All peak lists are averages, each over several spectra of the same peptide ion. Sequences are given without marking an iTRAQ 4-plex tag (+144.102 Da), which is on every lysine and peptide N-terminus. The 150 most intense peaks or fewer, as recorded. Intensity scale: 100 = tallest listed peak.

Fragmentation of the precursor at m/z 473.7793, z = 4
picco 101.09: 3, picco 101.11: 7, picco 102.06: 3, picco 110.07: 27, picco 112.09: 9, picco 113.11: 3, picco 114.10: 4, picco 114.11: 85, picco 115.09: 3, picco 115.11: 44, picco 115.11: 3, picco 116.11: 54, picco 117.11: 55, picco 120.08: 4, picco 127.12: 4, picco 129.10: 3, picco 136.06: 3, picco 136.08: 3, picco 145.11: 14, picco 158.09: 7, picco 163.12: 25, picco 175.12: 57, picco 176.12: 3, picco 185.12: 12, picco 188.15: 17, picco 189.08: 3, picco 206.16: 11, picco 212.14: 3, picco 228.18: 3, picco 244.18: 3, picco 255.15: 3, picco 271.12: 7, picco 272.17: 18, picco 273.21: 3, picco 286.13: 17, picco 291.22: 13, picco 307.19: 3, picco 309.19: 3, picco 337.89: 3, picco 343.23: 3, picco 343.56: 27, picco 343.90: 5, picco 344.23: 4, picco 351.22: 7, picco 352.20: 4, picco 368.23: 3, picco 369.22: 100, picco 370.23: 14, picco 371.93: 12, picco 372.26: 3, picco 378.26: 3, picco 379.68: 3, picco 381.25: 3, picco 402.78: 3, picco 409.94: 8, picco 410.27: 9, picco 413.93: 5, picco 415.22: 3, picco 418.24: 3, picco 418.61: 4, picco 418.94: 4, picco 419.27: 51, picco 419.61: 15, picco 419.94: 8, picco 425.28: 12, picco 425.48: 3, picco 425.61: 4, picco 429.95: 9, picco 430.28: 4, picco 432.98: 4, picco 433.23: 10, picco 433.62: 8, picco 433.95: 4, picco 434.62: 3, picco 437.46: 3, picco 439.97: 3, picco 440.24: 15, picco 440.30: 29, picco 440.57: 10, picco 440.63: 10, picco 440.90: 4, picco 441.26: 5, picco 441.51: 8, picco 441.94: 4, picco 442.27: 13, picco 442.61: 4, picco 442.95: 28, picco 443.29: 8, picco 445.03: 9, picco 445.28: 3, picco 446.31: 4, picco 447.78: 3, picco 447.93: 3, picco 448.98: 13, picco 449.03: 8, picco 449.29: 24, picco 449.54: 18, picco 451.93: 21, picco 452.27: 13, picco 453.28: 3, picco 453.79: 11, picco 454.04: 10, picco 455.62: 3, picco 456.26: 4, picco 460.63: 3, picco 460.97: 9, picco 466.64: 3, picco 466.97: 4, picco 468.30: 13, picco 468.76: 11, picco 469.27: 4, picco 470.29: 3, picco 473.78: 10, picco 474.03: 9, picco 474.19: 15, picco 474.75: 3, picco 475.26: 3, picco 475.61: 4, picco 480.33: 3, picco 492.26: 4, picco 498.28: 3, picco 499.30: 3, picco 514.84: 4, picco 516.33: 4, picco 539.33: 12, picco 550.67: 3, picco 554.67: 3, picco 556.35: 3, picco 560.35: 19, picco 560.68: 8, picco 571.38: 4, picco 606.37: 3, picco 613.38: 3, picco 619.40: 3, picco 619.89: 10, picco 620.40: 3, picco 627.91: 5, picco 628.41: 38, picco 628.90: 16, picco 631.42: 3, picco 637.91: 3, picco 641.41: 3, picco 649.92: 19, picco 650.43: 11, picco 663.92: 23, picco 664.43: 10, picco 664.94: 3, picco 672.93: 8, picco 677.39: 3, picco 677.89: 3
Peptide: RKKNS(ph)LNAVPPR
Match probability: 99%
Modifications: phosphorylation on S5
Formula: C71[13C]9H143N25[15N]3O22P
Explained intensity: 46%
Cleavages seen: 7 of 11
Source protein: FYN-binding protein 1 (Fyb1, O35601)
Taxon: Mus musculus
Fragment ions: 175.12 = y1; 272.17 = y2; 369.22 = y3; 185.12 = y3^2; 468.30 = y4; 539.33 = y5; 440.57 = y10^3; 480.33 = b4^2; 677.39 = b7^2; 451.93 = b7^3; 475.61 = b8^3; 158.09 = y1-NH3; 255.15 = y2-NH3; 351.22 = y3-H2O; 352.20 = y3-NH3; 514.84 = b5-H3PO4^2; 571.38 = b6-H3PO4^2; 628.41 = b7-H3PO4^2; 663.92 = b8-H3PO4^2; 473.78 = precursor^4; 112.09 = imm R-NH3; 145.11 = tag ion; 114.10 = reporter; 114.11 = reporter; 115.11 = reporter; 115.11 = reporter; 116.11 = reporter; 117.11 = reporter; 176.12 = y1 M+1; 370.23 = y3 M+1; 440.90 = y10^3 M+1; 452.27 = b7^3 M+1; 474.03 = precursor^4 M+1; 628.90 = b7-H3PO4^2 M+1; 664.43 = b8-H3PO4^2 M+1; 664.94 = b8-H3PO4^2 M+2; 677.89 = b7^2 M+1

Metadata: The origin of the sample is Mus musculus. Peptide fragmentation: HCD.